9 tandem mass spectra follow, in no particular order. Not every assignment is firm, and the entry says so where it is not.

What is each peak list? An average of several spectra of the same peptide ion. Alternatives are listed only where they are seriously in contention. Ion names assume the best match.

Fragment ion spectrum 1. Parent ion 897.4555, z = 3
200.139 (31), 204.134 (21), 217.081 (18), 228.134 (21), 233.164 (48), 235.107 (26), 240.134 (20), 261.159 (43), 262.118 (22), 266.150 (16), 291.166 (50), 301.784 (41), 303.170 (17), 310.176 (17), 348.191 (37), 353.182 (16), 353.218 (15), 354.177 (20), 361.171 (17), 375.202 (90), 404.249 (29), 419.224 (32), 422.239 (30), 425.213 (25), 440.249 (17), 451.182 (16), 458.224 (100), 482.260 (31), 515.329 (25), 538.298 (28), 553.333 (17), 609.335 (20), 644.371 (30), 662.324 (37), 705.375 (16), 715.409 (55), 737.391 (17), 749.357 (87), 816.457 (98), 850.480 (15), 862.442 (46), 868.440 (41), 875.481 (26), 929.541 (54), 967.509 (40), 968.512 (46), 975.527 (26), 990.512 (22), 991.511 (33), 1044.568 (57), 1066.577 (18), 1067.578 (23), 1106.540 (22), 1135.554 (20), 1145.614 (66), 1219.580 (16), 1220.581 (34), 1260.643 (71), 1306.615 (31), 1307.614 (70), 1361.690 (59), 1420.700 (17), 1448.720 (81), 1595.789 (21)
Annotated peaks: 291.17 = y5^2+; 310.18 = y2; 354.18 = b4; 425.21 = b5; 482.26 = y4; 538.30 = b6; 609.34 = b7; 868.44 = y8; 967.51 = y9; 968.51 = y9 M+1; 1066.58 = y10; 1067.58 = y10 M+1
Candidates, best first:
1. GPQAALAEISGLDANSEVVSEAVTAYK (0.90)
Monoisotopic mass: 2689.3447 Da
Backbone bonds with an ion: 10 of 26
Order not shown by the fragments: G1-A4, E8-E17, S20-A22, T24-A25, Y26-K27

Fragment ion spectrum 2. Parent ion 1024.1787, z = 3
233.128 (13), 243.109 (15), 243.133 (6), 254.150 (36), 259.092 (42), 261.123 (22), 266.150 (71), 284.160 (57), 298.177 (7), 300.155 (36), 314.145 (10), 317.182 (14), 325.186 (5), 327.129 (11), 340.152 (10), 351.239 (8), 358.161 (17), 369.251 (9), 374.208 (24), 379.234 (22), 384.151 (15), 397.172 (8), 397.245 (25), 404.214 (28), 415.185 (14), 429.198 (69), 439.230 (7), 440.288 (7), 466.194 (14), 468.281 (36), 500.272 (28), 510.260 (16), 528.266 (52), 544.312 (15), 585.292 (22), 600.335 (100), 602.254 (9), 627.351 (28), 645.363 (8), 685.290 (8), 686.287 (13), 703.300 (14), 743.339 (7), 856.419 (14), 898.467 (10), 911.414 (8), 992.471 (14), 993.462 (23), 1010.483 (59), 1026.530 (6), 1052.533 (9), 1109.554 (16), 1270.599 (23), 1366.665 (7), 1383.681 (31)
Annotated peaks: 233.13 = int. PY-CO; 243.11 = int. GGQ; 243.13 = int. IE; 254.15 = int. VGP; 259.09 = int. EE; 261.12 = int. PY; 266.15 = int. PVS-H2O; 284.16 = int. PVS; 300.16 = b3; 314.15 = int. AGGQ; 317.18 = y3; 325.19 = int. QPV; 327.13 = int. PN[Deamidated]N; 340.15 = int. EEV-H2O; 358.16 = int. EEV; 374.21 = int. PYI; 384.15 = int. GPN[Deamidated]N; 397.25 = int. PVSL; 404.21 = y4; 415.19 = int. EEVG; 429.20 = b4; 468.28 = int. PVSLA; 500.27 = a5; 510.26 = b5-H2O; 528.27 = b5; 544.31 = int. PYIVA; 585.29 = b6; 600.34 = y6; 645.36 = int. PYIVAT; 911.41 = b9; 992.47 = b10-H2O; 993.46 = b10-NH3; 1010.48 = b10; 1270.60 = b12; 1383.68 = b13
Candidates, best first:
1. GIEEVGPN[Deamidated]NVPYIVATITSN[Deamidated]SAGGQPVSLAN (0.50)
2. GIEEVGPNN[Deamidated]VPYIVATITSN[Deamidated]SAGGQPVSLAN (0.40)
The peaks do not settle the modification site.
From protein: Tryptophanase (tnaA, P0A853)
Species: Escherichia coli

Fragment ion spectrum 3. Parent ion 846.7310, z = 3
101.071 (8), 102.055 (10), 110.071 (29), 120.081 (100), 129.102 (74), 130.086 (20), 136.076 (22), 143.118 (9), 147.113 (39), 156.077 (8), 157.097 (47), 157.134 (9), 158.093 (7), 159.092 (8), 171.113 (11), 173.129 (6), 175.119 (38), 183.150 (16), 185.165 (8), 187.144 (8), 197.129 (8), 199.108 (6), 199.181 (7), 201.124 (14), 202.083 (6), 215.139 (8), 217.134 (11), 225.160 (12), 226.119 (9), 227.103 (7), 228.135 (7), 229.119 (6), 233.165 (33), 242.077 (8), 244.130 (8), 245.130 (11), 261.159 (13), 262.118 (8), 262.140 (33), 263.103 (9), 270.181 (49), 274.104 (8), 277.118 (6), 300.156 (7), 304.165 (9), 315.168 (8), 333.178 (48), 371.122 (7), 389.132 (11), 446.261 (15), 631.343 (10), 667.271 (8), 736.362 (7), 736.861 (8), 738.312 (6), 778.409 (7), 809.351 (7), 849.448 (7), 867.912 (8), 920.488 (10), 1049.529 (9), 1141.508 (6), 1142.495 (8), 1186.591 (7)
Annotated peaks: 102.06 = immonium E; 110.07 = immonium H; 120.08 = immonium F; 129.10 = a2; 130.09 = y1-NH3; 143.12 = int. GL-CO; 147.11 = y1; 157.10 = b2; 171.11 = int. GL; 201.12 = int. LD-CO; 229.12 = int. LD; 233.17 = int. LF-CO; 244.13 = y2-H2O; 261.16 = int. LF; 262.12 = int. FN; 262.14 = y2; 263.10 = int. FN[Deamidated]; 270.18 = b3; 274.10 = int. SGE; 277.12 = int. EF; 300.16 = int. IAD; 315.17 = y3-H2O; 333.18 = y3; 389.13 = int. N[Deamidated]SGE; 446.26 = y4; 631.34 = y6; 736.36 = y14^2+; 736.86 = y14^2+ M+1; 778.41 = y7; 849.45 = y8; 920.49 = y9; 1049.53 = y10; 1186.59 = y11
Candidates, best first:
1. GVLFN[Deamidated]SGEFN[Deamidated]GLDHEAAFNAIADK (0.99)
Monoisotopic mass: 2537.1710 Da
Backbone bonds with an ion: 13 of 23
From protein: Leucine--tRNA ligase (leuS, P07813)
Species: Escherichia coli
Order not shown by the fragments: G1-V2, F4-N10, G11-D13, N19-A20

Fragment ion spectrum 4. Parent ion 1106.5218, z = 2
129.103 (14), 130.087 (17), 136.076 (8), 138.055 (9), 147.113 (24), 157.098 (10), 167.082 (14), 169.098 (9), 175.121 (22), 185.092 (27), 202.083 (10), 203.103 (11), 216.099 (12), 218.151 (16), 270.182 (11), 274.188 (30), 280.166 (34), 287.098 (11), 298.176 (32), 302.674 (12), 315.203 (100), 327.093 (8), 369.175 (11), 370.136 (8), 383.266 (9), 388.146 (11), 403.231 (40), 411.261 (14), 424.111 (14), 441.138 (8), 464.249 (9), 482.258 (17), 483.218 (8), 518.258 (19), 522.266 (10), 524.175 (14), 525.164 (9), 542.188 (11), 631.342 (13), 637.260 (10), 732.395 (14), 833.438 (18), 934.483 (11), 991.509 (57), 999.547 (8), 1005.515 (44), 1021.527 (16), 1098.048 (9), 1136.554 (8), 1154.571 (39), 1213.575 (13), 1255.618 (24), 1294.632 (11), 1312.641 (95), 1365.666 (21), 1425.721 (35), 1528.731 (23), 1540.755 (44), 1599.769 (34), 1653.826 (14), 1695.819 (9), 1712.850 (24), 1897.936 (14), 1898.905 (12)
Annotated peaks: 136.08 = immonium Y; 175.12 = y1; 185.09 = int. TT-H2O; 203.10 = int. TT; 216.10 = int. NT; 274.19 = y2; 287.10 = b3; 327.09 = b4-NH3; 388.15 = int. N[Deamidated]GNT; 403.23 = y3; 441.14 = b5-NH3; 518.26 = y4; 542.19 = b6-NH3; 631.34 = y5; 732.40 = y6; 833.44 = y7; 934.48 = y8; 991.51 = y9; 1136.55 = y10-H2O; 1154.57 = y10; 1255.62 = y11; 1294.63 = y12-H2O; 1312.64 = y12; 1425.72 = y13; 1540.76 = y14; 1653.83 = y15
Candidates, best first:
1. GNN[Deamidated]GNTLDLGTYGTTTLDEVR (0.55)
2. GN[Deamidated]NGNTLDLGTYGTTTLDEVR (0.40)
The peaks do not settle the modification site.

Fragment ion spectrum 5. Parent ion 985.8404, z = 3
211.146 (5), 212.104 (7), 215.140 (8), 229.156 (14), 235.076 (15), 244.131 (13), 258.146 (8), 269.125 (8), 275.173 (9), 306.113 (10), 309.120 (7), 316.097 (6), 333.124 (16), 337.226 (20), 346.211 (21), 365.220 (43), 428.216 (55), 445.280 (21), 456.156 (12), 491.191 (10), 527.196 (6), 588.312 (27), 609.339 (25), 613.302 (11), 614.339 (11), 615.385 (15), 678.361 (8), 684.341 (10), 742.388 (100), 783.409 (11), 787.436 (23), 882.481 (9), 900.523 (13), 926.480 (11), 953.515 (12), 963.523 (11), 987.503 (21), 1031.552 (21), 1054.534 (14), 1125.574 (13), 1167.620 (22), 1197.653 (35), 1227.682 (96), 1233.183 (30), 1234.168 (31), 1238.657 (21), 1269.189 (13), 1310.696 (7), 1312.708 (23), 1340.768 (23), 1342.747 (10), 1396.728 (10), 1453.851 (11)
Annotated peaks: 258.15 = y2-NH3; 269.13 = b3-CH4SO; 275.17 = y2; 306.11 = int. M[Oxidation]SA; 316.10 = b3-NH3; 333.12 = b3; 346.21 = y3; 445.28 = y4; 491.19 = b5; 613.30 = int. PVMLGD; 614.34 = y12^2+; 615.39 = y6; 787.44 = y8; 900.52 = y9; 987.50 = b11-CH4SO; 1031.55 = y10; 1197.65 = y24^2+; 1227.68 = y12; 1340.77 = y13; 1453.85 = y14
Candidates, best first:
1. GQM[Oxidation]SAAGFTLAGADHAIIPVMLGDAVVAQK (0.90)
Monoisotopic mass: 2954.4994 Da
Backbone bonds with an ion: 13 of 29
Order not shown by the fragments: G1-M3, S4-A5, G7-A16, P19-V20, G23-D24, A25-V26, Q29-K30

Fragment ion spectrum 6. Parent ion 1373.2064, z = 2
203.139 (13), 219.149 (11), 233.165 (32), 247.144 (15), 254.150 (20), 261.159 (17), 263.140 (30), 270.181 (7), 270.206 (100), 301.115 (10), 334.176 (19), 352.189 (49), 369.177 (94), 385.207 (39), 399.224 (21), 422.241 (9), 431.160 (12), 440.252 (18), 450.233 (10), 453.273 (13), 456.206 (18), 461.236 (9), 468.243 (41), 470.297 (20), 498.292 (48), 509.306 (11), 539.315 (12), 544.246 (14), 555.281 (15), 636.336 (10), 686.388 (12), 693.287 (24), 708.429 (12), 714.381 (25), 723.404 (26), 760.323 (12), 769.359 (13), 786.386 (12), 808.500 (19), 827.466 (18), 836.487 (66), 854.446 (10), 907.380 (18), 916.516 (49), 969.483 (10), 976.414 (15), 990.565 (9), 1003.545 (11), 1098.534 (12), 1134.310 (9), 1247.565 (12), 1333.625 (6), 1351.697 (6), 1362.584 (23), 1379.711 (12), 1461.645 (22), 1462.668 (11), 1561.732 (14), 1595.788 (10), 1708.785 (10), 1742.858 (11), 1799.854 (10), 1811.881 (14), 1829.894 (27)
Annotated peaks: 203.14 = y2; 254.15 = int. PGV; 270.18 = b3; 369.18 = int. PGVD; 385.21 = b4; 431.16 = int. PMSD; 461.24 = int. DVVF; 468.24 = int. PGVDV; 470.30 = a5; 498.29 = b5; 544.25 = int. PMSDI; 708.43 = b7; 808.50 = a8; 836.49 = b8; 916.52 = y9; 1003.55 = y10; 1379.71 = b13; 1595.79 = b15; 1742.86 = b16; 1811.88 = b17-H2O; 1829.89 = b17
Candidates, best first:
1. GIVDLPLQPMSDISEFSPGVDVVFLA (0.90)
Monoisotopic mass: 2744.3983 Da
Backbone bonds with an ion: 10 of 25
From protein: N-acetyl-gamma-glutamyl-phosphate reductase (argC, P11446)
Species: Escherichia coli
Order not shown by the fragments: G1-V3, P6-L7, P9-I13, S14-E15, P18-F24, L25-A26

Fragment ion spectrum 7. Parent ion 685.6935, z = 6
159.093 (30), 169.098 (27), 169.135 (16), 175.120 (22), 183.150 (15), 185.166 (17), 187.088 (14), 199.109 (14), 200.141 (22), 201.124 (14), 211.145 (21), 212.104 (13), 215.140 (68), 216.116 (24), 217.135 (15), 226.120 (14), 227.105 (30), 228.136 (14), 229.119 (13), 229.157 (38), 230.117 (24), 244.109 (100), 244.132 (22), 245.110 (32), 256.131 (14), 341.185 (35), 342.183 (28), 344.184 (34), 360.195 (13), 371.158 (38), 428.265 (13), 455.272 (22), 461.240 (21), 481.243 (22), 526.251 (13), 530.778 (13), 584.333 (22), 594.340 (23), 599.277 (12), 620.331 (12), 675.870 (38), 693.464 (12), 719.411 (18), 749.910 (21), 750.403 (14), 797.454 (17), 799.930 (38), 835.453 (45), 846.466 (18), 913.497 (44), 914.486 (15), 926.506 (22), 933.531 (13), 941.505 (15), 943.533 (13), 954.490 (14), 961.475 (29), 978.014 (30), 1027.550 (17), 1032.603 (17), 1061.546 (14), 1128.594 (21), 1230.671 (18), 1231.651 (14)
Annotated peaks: 159.09 = immonium W; 175.12 = y1; 216.12 = a2; 228.14 = int. GVA; 244.11 = b2; 245.11 = b2 M+1; 256.13 = int. PAS; 371.16 = int. PASD; 428.27 = y4; 594.34 = y10^2+; 599.28 = int. PASDVE; 675.87 = y11^2+; 799.93 = y13^2+; 835.45 = y14^2+; 913.50 = y16^2+; 978.01 = y17^2+; 1027.55 = y18^2+; 1128.59 = y20^2+
Candidates, best first:
1. GWVPDGAIHAIADVLGIPASDVEGVATFYSQIFRQPVGR (0.90)
Monoisotopic mass: 4108.1170 Da
Backbone bonds with an ion: 11 of 38
From protein: NADH-quinone oxidoreductase subunit E (nuoE, P0AFD1)
Species: Escherichia coli
Order not shown by the fragments: G1-W2, V3-A19, S20-D21, G24-V25, T27-F28, S30-Q35, P36-G38

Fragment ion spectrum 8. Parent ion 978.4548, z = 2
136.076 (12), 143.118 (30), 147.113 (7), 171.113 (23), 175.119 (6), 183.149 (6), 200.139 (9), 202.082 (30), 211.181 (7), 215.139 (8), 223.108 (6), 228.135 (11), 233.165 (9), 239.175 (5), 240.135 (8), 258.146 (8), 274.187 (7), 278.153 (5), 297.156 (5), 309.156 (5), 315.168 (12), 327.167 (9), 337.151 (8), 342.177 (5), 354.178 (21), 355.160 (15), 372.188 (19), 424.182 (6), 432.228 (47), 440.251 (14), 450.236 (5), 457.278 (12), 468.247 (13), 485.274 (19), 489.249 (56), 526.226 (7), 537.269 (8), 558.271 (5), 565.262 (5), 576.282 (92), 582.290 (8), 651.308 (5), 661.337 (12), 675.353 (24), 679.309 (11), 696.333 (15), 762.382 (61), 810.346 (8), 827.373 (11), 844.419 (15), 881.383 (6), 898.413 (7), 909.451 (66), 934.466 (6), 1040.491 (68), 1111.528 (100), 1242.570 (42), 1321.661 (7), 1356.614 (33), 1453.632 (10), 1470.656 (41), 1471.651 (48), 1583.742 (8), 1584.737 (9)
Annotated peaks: 143.12 = a2; 147.11 = y1; 171.11 = b2; 200.14 = int. NL-CO; 202.08 = int. SN; 228.14 = int. NL; 240.14 = b3-H2O; 258.15 = b3; 278.15 = y2; 297.16 = int. ISN-H2O; 315.17 = int. ISN; 354.18 = b4-H2O; 355.16 = b4-NH3; 372.19 = b4; 432.23 = y4; 457.28 = a5; 468.25 = b5-NH3; 485.27 = b5; 489.25 = y5; 558.27 = y6-H2O; 576.28 = y6; 582.29 = b6-H2O; 675.35 = y7; 696.33 = b7-H2O; 762.38 = y8; 827.37 = b8-H2O; 898.41 = b9-H2O; 909.45 = y9; 1040.49 = y10; 1111.53 = y11; 1242.57 = y12; 1356.61 = y13; 1453.63 = y14-H2O; 1471.65 = y14; 1584.74 = y15
Candidates, best first:
1. GISNLN[Deamidated]NMAMFSVSGPGMK (0.95)
Monoisotopic mass: 1954.8951 Da
Backbone bonds with an ion: 16 of 18
From protein: Bifunctional aspartokinase/homoserine dehydrogenase 1 (thrA, P00561)
Species: Escherichia coli
Order not shown by the fragments: G1-I2, P16-G17

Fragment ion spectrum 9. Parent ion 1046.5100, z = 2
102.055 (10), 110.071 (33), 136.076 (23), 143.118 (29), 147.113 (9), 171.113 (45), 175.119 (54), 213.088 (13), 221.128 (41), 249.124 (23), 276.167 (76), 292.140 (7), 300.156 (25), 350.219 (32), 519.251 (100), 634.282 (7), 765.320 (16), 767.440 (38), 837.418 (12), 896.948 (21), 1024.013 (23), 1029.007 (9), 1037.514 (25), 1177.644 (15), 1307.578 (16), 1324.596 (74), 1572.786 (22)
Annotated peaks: 102.06 = immonium E; 110.07 = immonium H; 143.12 = a2; 171.11 = b2; 175.12 = y1; 276.17 = y2; 300.16 = b3; 519.25 = y4; 634.28 = y5; 765.32 = y6; 1037.51 = prec-H2O^2+; 1307.58 = y11-NH3; 1324.60 = y11
Candidates, best first:
1. GLETPLR[Deamidated]PPVHEMDNETR (0.80)
2. GLETPLRPPVHEMDN[Deamidated]ETR (0.10)
The peaks do not settle the modification site.
From protein: GTP cyclohydrolase 1 (folE, P0A6T5)
Species: Escherichia coli

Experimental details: Sample species: Escherichia coli. Fragmentation: HCD.